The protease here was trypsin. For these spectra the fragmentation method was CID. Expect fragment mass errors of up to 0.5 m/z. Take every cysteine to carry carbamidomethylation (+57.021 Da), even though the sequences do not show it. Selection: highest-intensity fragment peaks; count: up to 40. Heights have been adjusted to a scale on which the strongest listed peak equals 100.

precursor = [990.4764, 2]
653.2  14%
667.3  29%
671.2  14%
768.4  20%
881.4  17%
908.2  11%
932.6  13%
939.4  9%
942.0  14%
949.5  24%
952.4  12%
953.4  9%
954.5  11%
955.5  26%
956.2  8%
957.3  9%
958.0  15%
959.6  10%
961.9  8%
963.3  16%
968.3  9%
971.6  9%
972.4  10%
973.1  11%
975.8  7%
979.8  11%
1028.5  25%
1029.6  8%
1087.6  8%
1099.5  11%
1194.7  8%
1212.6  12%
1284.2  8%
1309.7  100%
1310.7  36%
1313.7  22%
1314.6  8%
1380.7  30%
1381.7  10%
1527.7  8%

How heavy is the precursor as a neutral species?
1978.938 Da, from (m/z − 1.00728) × 2.

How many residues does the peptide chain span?
Length: 17 residues.

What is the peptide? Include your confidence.
SDSYFAPALFLTPMYEK
Confidence: 0.99

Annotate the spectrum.
- 653.2: b6-H2O
- 667.3: y5
- 671.2: b6
- 768.4: y6 or b7
- 881.4: y7
- 952.4: b9
- 953.4: b9+i
- 1028.5: y8
- 1029.6: y8+i
- 1099.5: b10
- 1212.6: y10 or b11
- 1309.7: y11
- 1310.7: y11+i
- 1313.7: b12
- 1314.6: b12+i
- 1380.7: y12
- 1381.7: y12+i
- 1527.7: y13